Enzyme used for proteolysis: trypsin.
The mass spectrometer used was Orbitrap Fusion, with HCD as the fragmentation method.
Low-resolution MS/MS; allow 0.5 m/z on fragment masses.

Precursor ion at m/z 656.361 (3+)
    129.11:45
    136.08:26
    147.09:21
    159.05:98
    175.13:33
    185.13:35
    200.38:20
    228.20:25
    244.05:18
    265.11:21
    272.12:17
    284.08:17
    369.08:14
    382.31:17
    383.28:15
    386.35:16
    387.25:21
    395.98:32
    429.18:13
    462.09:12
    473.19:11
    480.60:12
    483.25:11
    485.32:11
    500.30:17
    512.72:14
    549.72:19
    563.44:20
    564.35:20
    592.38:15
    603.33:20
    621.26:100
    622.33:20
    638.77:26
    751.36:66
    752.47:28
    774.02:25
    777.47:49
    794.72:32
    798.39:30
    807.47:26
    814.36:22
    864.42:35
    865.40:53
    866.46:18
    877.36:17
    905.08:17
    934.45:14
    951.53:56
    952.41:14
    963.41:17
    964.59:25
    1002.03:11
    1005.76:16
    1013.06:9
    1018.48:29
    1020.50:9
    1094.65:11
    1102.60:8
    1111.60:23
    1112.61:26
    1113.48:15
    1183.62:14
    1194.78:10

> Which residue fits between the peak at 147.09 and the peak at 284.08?
The residue matching the gap of 136.99 is histidine (H), residue mass 137.06.

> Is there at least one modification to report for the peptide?
No, none to report.

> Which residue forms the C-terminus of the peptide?
Lysine, i.e. K.

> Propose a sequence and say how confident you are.
SAINAGGTLAFVNPGLTVHK (confident, 99%)

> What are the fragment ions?
ion	m/z
y1 +K	147.09
y2 +H	284.08
y7	751.36
y8 +N	865.40
y9 +V	964.59
y10 +F	1111.60
y18^2	905.08
b2 +SA	159.05
b3 +I	272.12
b4 +N	386.35
b12	1102.60
y1-H2O	129.11
b4-NH3	369.08
a3	244.05
b10^2 or a5	429.18
y7 iso1	752.47
y8 iso1	866.46